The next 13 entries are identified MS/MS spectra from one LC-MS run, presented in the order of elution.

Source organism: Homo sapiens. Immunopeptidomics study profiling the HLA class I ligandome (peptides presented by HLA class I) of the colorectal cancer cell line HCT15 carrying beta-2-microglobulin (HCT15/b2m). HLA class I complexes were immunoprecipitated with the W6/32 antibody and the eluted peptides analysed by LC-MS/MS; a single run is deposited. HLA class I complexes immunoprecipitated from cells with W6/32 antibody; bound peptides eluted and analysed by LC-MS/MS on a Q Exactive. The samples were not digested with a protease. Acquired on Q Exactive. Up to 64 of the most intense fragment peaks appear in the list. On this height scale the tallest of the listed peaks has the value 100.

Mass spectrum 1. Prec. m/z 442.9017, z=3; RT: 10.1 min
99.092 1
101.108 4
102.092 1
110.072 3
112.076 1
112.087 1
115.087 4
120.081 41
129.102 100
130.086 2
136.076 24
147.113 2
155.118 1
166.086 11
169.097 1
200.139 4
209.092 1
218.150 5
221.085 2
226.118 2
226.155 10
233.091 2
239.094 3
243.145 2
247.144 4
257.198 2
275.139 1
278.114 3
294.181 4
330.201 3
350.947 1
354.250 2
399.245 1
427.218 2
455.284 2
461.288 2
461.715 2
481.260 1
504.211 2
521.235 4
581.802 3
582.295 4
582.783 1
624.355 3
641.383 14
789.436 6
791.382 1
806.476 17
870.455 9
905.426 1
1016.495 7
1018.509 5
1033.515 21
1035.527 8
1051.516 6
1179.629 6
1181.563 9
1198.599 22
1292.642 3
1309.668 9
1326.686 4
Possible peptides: {"KYNDNRKNKF": "very strong"}
Modifications: none; Chemical formula: C58H91N19O17; Matched intensity: 43%; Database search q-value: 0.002; Source protein: Transcription initiation factor TFIID subunit 2 (TAF2, Q6P1X5); Observed mass: 1325.683 Da
Annotated peaks: 101.108 a1, 112.087 immonium R-NH3, 120.081 immonium F, 136.076 immonium Y, 166.086 y1, 243.145 internal KN, 275.139 b2-NH3, 278.114 internal YN, 294.181 y2, 399.245 internal NRK, 504.211 b4-NH3, 521.235 b4, 789.436 y6-NH3, 791.382 b6, 1016.495 b8-NH3, 1018.509 y8-NH3, 1033.515 b8, 1035.527 y8, 1181.563 y9-NH3, 1198.599 y9, 1326.686 prec

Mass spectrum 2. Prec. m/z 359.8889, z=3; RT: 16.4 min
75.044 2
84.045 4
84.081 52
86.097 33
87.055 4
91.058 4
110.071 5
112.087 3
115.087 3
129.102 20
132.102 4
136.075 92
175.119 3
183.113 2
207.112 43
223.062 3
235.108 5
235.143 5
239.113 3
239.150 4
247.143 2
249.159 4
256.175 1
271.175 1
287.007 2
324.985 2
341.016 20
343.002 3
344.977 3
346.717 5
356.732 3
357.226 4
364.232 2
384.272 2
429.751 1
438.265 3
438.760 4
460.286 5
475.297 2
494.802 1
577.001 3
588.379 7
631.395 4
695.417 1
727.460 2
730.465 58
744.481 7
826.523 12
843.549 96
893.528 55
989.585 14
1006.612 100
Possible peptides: {"AYVRKTARL": "very strong"}
Modifications: none; Chemical formula: C48H84N16O12; Matched intensity: 67%; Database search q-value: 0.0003; Source protein: CBY1-interacting BAR domain-containing protein 1 (CIBAR1, A1XBS5); Observed mass: 1076.645 Da
Annotated peaks: 84.081 immonium K-NH3, 86.097 immonium L/I, 112.087 immonium R-NH3, 132.102 y1, 136.075 immonium Y, 207.112 a2, 235.108 b2, 256.175 internal VR, 271.175 y2-NH3, 364.232 y6-NH3++, 384.272 internal VRK, 460.286 y4, 494.802 y8-H2O++, 588.379 y5, 727.460 y6-NH3, 744.481 y6, 826.523 y7-NH3, 843.549 y7, 989.585 y8-NH3, 1006.612 y8

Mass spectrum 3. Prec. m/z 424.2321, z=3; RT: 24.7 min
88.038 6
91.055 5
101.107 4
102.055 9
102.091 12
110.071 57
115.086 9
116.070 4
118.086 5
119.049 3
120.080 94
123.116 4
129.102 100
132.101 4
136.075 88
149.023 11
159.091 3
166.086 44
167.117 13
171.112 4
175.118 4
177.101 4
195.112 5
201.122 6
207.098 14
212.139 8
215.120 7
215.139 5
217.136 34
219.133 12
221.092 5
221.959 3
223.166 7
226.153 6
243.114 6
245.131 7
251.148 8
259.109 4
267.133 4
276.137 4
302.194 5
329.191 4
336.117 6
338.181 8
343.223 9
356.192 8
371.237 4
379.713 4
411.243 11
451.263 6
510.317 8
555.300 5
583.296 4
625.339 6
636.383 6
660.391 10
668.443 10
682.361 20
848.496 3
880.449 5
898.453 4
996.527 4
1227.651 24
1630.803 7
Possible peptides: {"KMIEDGKIHTV": "strong"}
Modifications: none; Chemical formula: C55H95N15O17S; Matched intensity: 18%; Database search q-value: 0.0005; Source protein: RNA-binding protein 47 (RBM47, A0AV96); Observed mass: 1269.674 Da
Annotated peaks: 88.038 immonium D, 101.107 a1, 102.055 immonium E, 110.071 immonium H, 118.086 y1, 201.122 y2-H2O, 219.133 y2, 243.114 b2-NH3, 338.181 y3-H2O, 356.192 y3, 451.263 y4-H2O, 636.383 y6-H2O, 880.449 y8-H2O, 898.453 y8

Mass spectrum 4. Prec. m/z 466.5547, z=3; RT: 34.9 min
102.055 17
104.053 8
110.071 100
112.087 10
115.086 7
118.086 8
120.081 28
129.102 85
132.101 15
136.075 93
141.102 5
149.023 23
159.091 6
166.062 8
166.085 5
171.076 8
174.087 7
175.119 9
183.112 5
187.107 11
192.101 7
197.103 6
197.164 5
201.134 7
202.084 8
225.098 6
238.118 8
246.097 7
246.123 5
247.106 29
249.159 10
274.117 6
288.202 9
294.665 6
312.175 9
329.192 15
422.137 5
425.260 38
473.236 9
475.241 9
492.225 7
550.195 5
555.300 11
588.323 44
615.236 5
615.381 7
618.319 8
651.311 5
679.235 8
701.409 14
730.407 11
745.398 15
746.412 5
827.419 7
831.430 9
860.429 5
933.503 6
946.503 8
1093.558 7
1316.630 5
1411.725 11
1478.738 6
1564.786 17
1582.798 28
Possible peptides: {"QYM[+15.9949]EEIYHRI": "very strong"}
Modifications: oxidation on M3; Chemical formula: C62H92N16O19S; Matched intensity: 41%; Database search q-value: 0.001; Source protein: Squalene synthase (FDFT1, P37268); Observed mass: 1396.642 Da
Annotated peaks: 102.055 immonium E, 104.053 immonium M, 110.071 immonium H, 112.087 immonium R-NH3, 132.101 y1, 136.075 immonium Y, 274.117 b2-H2O, 288.202 y2, 294.665 y4++, 422.137 b3-NH3, 425.260 y3, 550.195 b4-H2O, 588.323 y4, 679.235 b5-H2O, 701.409 y5

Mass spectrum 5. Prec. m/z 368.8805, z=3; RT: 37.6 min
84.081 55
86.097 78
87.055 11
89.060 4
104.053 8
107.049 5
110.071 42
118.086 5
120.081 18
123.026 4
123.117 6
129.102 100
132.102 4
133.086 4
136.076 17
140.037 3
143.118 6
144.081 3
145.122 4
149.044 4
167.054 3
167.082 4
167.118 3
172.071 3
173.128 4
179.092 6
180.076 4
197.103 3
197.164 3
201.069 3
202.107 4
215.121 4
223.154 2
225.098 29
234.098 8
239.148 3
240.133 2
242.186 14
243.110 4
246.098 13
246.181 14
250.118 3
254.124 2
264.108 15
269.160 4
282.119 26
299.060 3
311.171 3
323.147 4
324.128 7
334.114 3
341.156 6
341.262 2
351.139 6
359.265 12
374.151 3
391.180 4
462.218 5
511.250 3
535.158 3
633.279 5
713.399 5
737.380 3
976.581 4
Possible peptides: {"KMMANGILKV": "very strong"}
Modifications: none; Chemical formula: C48H89N13O12S2; Matched intensity: 31%; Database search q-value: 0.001; Source protein: Adenosylhomocysteinase (AHCY, P23526); Observed mass: 1103.620 Da
Annotated peaks: 84.081 immonium K-NH3, 86.097 immonium L/I, 87.055 immonium N, 104.053 immonium M, 118.086 y1, 246.181 y2, 359.265 y3, 374.151 b3-NH3, 391.180 b3, 462.218 b4, 633.279 b6

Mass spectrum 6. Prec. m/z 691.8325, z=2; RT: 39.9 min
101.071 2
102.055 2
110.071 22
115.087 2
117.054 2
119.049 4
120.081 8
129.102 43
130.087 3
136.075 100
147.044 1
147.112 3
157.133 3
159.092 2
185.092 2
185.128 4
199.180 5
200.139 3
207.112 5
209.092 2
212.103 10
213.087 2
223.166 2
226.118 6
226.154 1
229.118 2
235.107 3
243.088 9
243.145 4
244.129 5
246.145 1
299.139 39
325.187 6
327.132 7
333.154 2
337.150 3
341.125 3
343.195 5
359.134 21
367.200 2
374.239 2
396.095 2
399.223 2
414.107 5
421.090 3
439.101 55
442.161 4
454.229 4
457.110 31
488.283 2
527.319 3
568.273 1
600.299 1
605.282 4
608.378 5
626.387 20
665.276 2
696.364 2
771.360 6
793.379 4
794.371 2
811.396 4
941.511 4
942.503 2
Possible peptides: {"YYDPNIENKNL": "very strong"}
Modifications: none; Chemical formula: C62H91N15O21; Matched intensity: 34%; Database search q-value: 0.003; Source protein: Importin-13 (IPO13, O94829); Observed mass: 1381.650 Da
Annotated peaks: 102.055 immonium E, 136.075 immonium Y, 229.118 y2-NH3, 246.145 y2, 299.139 a2, 325.187 internal PNI, 327.132 b2, 374.239 y3, 442.161 b3, 454.229 internal PNIE, 488.283 y4, 568.273 internal PNIEN, 600.299 y5-NH3, 696.364 internal PNIENK, 941.511 y8

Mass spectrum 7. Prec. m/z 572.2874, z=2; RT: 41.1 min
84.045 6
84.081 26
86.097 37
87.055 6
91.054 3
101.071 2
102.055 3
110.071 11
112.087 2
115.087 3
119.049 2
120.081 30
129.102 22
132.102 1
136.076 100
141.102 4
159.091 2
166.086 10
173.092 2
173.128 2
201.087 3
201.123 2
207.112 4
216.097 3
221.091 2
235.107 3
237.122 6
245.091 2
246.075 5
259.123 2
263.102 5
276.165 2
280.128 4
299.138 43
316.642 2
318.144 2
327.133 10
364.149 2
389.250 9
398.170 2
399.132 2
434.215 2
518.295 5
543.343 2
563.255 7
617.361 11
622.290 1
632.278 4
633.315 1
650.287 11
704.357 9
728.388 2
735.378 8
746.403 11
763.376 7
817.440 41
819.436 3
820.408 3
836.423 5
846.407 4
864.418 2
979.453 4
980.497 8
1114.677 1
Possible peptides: {"YYAEVETRI": "very strong"}
Modifications: none; Chemical formula: C52H78N12O17; Matched intensity: 57%; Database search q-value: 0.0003; Source protein: Exocyst complex component 2 (EXOC2, Q96KP1); Observed mass: 1142.560 Da
Annotated peaks: 84.045 immonium E-H2O, 86.097 immonium L/I, 102.055 immonium E, 112.087 immonium R-NH3, 132.102 y1, 136.076 immonium Y, 173.092 internal AE-CO, 201.087 internal AE, 207.112 internal YA-CO, 235.107 internal YA, 299.138 a2, 327.133 b2, 364.149 internal YAE, 389.250 y3, 398.170 b3, 518.295 y4, 617.361 y5, 728.388 y6-H2O, 746.403 y6, 817.440 y7, 980.497 y8
Likely also present: RYNESLTNF, charge 2, m/z 572.27; its peaks: 166.086 y1, 280.128 y2, 434.215 b3, 563.255 b4, 650.287 b5, 763.376 b6, 864.418 b7

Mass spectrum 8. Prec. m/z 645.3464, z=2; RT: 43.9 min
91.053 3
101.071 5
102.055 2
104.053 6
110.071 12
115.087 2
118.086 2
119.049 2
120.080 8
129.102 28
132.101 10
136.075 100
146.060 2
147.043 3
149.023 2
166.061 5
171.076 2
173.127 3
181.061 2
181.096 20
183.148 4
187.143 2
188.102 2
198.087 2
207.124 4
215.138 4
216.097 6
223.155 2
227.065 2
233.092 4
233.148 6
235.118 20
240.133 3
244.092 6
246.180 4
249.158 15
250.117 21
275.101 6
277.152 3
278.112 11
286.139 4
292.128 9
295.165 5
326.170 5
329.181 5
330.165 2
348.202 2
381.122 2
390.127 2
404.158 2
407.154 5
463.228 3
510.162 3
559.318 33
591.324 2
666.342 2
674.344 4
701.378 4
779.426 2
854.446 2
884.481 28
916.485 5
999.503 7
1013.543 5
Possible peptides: {"LYPHIDKQYL": "very strong"}
Modifications: none; Chemical formula: C62H92N14O16; Matched intensity: 35%; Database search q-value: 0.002; Source protein: Gamma-tubulin complex component 5 (TUBGCP5, Q96RT8); Observed mass: 1288.678 Da
Annotated peaks: 101.071 immonium Q, 110.071 immonium H, 132.101 y1, 136.075 immonium Y, 249.158 a2, 277.152 b2, 295.165 y2, 348.202 internal PHI, 463.228 internal PHID, 591.324 internal PHIDK, 666.342 y5, 779.426 y6, 916.485 y7, 1013.543 y8
Likely also present: YQDPLDPTRSV, charge 2, m/z 645.82; its peaks: 118.086 y1, 292.128 b2, 407.154 b3, 559.318 y5, 674.344 y6, 884.481 y8, 999.503 y9

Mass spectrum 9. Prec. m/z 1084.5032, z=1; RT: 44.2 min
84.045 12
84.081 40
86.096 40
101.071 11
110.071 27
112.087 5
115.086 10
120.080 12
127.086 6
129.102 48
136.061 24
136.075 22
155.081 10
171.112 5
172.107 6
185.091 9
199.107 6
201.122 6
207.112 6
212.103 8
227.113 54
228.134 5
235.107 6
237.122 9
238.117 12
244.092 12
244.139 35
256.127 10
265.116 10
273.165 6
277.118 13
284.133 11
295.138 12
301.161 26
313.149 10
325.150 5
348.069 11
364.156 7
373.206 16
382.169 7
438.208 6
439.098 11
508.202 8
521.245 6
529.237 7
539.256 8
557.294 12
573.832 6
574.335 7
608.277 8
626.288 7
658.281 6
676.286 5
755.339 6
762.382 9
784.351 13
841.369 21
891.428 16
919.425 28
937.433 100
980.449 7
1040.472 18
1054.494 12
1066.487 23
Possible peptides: {"SRGPGTSFEF": "strong"}
Modifications: none; Chemical formula: C48H69N13O16; Matched intensity: 30%; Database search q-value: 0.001; Source protein: Parkinson disease protein 7 (PARK7, Q99497); Observed mass: 1083.496 Da
Annotated peaks: 84.045 immonium E-H2O, 112.087 immonium R-NH3, 120.080 immonium F, 212.103 internal GPG, 238.117 internal PGT-H2O, 244.139 b2, 256.127 internal PGT, 273.165 a3, 277.118 y2-H2O, 301.161 b3, 313.149 internal GPGT, 438.208 b5-NH3, 539.256 b6-NH3, 626.288 b7-NH3, 784.351 y7, 841.369 y8, 891.428 a9, 919.425 b9, 980.449 y9-NH3, 1066.487 prec-H2O

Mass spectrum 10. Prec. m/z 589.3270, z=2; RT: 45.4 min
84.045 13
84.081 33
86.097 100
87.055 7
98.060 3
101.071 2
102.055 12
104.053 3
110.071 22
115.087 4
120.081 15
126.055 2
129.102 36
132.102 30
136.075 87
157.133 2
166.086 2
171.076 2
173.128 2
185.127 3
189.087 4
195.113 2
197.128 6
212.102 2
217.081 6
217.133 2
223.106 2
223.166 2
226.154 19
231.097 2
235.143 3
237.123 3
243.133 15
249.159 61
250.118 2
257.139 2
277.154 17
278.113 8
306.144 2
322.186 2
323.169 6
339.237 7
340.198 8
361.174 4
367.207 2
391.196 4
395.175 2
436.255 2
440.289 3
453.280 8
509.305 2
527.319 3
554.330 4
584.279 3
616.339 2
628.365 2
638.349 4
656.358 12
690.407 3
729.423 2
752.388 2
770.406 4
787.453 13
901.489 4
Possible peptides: {"LYNPKITSEL": "very strong"}
Modifications: none; Chemical formula: C54H88N12O17; Matched intensity: 75%; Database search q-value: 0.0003; Source protein: Telomere-associated protein RIF1 (RIF1, Q5UIP0); Observed mass: 1176.639 Da
Annotated peaks: 84.045 immonium E-H2O, 84.081 immonium K-NH3, 86.097 immonium L/I, 87.055 immonium N, 102.055 immonium E, 132.102 y1, 136.075 immonium Y, 171.076 internal TS-H2O, 189.087 internal TS, 212.102 internal NP, 217.081 internal SE, 226.154 internal PK, 243.133 y2-H2O, 249.159 a2, 250.118 internal YN-CO, 277.154 b2, 278.113 internal YN, 339.237 internal PKI, 340.198 internal NPK, 391.196 b3, 453.280 internal NPKI, 527.319 internal PKITS, 616.339 b5, 656.358 internal PKITSE, 690.407 y6, 729.423 b6, 787.453 y7, 901.489 y8

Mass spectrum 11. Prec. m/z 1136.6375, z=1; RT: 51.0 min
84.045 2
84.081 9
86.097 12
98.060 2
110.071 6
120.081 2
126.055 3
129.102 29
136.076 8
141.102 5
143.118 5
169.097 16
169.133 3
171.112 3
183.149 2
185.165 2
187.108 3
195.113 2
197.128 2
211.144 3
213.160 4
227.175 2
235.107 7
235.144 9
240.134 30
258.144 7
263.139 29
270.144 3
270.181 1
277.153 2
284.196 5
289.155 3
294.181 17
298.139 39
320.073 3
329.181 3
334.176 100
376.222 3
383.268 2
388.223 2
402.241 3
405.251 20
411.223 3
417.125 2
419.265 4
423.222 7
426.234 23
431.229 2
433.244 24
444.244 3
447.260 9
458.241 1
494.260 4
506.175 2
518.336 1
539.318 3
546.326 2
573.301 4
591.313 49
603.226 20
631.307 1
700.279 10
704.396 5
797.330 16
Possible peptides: {"VYAVIPAEKF": "very strong"}
Modifications: none; Chemical formula: C56H85N11O14; Matched intensity: 77%; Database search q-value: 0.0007; Source protein: ATP synthase mitochondrial F1 complex assembly factor 1 (ATPAF1, Q5TC12); Observed mass: 1135.630 Da
Annotated peaks: 84.045 immonium E-H2O, 84.081 immonium K-NH3, 86.097 immonium L/I, 120.081 immonium F, 136.076 immonium Y, 141.102 internal PA-CO, 143.118 internal AV-CO, 169.097 internal PA, 171.112 internal AV, 183.149 internal IP-CO, 185.165 internal VI-CO, 211.144 internal IP, 213.160 internal VI, 235.107 internal YA, 235.144 a2, 240.134 internal EK-H2O, 258.144 internal EK, 263.139 b2, 284.196 internal AVI, 294.181 y2, 298.139 internal PAE, 329.181 internal AEK, 334.176 b3, 405.251 a4, 411.223 internal IPAE, 423.222 y3, 426.234 internal PAEK, 433.244 b4, 447.260 internal YAVI, 494.260 y4, 518.336 a5, 546.326 b5, 573.301 y5-H2O, 591.313 y5, 704.396 y6

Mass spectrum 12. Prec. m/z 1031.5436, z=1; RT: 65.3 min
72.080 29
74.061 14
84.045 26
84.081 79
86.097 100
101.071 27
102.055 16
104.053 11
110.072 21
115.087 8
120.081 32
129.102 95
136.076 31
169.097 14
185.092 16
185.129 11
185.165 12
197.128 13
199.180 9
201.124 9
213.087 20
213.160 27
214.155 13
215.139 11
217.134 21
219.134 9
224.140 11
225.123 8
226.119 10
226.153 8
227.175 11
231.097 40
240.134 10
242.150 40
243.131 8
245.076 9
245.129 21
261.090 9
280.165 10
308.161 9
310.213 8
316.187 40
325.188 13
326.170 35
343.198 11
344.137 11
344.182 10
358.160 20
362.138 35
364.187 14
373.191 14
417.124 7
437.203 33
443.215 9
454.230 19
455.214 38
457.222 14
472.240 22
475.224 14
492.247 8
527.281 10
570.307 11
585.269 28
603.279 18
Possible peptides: {"QLTEMLPSI": "very strong"}
Modifications: none; Chemical formula: C45H78N10O15S; Matched intensity: 41%; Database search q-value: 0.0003; Source protein: Transcription factor BTF3 (BTF3, P20290); Observed mass: 1030.536 Da
Annotated peaks: 74.061 immonium T, 84.045 immonium E-H2O, 86.097 immonium L/I, 101.071 a1, 102.055 immonium E, 104.053 immonium M, 201.124 y2-H2O, 214.155 a2, 219.134 y2, 242.150 b2, 316.187 y3, 326.170 internal LTE-H2O, 343.198 b3, 344.182 internal LTE, 362.138 internal TEM, 454.230 b4-H2O, 455.214 b4-NH3, 472.240 b4, 475.224 internal LTEM, 585.269 b5-H2O, 603.279 b5

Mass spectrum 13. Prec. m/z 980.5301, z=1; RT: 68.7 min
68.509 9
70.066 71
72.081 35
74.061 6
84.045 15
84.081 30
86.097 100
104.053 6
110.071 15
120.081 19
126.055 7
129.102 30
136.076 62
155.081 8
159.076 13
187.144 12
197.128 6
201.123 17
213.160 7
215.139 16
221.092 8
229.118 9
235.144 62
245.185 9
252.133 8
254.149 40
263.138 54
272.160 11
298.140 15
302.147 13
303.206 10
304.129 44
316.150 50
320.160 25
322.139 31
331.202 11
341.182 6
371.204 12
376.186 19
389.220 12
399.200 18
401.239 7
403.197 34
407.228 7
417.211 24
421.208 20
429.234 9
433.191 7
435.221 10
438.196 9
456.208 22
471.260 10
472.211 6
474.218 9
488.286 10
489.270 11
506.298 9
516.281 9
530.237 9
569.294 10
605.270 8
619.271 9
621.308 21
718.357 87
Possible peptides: {"VYGTLSDLL": "very strong"}
Modifications: none; Chemical formula: C45H73N9O15; Matched intensity: 48%; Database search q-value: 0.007; Source protein: BTB/POZ domain-containing protein KCTD9 (KCTD9, Q7L273); Observed mass: 979.523 Da
Annotated peaks: 72.081 immonium V, 74.061 immonium T, 86.097 immonium L/I, 136.076 immonium Y, 235.144 a2, 245.185 y2, 254.149 internal GTL-H2O, 263.138 b2, 272.160 internal GTL, 298.140 internal LSD-H2O, 304.129 internal YGT-H2O, 316.150 internal LSD, 320.160 b3, 322.139 internal YGT, 403.197 b4-H2O, 421.208 b4, 429.234 y4-H2O, 435.221 internal YGTL, 516.281 b5-H2O